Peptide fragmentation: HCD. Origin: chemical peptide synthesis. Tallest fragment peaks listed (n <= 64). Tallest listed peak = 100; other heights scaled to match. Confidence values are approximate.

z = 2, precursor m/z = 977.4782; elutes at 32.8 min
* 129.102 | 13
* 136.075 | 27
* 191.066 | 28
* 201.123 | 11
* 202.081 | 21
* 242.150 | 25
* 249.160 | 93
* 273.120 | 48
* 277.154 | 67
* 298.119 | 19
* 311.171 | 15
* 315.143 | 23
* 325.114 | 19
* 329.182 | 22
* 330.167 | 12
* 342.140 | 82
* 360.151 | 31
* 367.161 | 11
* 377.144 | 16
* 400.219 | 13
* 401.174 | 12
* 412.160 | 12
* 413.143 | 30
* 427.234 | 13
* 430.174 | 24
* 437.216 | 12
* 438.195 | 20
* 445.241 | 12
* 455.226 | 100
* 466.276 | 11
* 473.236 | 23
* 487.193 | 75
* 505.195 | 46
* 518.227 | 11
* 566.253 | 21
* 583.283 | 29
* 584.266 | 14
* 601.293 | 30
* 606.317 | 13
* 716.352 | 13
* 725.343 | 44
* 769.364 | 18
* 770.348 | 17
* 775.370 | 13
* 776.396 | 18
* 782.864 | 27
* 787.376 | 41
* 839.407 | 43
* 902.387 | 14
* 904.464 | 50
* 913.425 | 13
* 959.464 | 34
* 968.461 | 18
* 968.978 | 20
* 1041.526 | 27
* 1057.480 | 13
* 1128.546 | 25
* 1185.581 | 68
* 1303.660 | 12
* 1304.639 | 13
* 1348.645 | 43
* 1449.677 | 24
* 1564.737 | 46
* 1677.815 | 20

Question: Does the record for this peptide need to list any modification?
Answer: None to report.

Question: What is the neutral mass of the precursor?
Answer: Applying (m/z − 1.00728) × 2 yields 1952.942 Da.

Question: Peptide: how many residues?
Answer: Its length is 16 residues.

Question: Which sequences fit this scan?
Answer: YIIDTYGSHGAFYRYK
Match confidence: 99%

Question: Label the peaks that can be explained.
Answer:
y1-H2O	129.102
Y immonium	136.075
a2	249.160
b2	277.154
int IDT	330.167
y3	466.276
b5	606.317
y12-H2O^2	716.352
y12^2	725.343
b6	769.364
y5	776.396
y13^2	782.864
y14^2	839.407
y7	904.464
b8	913.425
parent-H2O^2	968.461
parent-NH3^2	968.978
y8	1041.526
y9	1128.546
y10	1185.581
y11	1348.645
y12	1449.677
y13	1564.737
y14	1677.815

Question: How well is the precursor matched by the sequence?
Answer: Against the calculated m/z of 977.4783, the error is -0.1 ppm.

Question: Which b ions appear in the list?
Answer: b2, b5, b6 and b8.

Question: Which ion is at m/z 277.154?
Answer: The m/z 277.154 peak is b2, meaning the first 2 residues (YI), charge 1+.